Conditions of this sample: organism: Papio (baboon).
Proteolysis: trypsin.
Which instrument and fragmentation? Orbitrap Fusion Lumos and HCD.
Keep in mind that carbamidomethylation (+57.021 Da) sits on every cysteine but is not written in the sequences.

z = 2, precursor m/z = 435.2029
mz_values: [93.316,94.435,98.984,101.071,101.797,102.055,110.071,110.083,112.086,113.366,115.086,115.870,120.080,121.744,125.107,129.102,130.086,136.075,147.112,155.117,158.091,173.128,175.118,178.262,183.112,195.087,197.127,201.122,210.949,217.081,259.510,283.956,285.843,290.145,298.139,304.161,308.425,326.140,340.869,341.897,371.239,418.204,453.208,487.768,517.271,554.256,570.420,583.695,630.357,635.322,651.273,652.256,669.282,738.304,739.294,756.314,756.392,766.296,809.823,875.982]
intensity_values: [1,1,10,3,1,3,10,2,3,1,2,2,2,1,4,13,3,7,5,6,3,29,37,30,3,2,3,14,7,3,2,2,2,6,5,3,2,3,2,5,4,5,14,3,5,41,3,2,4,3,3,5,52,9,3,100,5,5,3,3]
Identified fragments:
ion	m/z
y1	175.12
y2	290.15
y3	453.21
y4	554.26
y5	669.28
y6	756.31
b2	201.12
y1-17	158.09
y5-18	651.27
y5-17	652.26
y5-18(2+)	326.14
y6-18	738.30
y6-17	739.29
b2-18	183.11
b3-18	298.14
a2	173.13
DT internal	217.08
imm. R-17	112.09
imm. Y	136.08
Rank 1: LSDTYDR
ID confidence: 99%
Competing matches: nothing close
Modified residues: none | Calculated monoisotopic mass: 868.3927 Da | Mass error: -1.6 ppm | Bonds covered: 6 of 6 | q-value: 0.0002 | Observed mass: 868.391 Da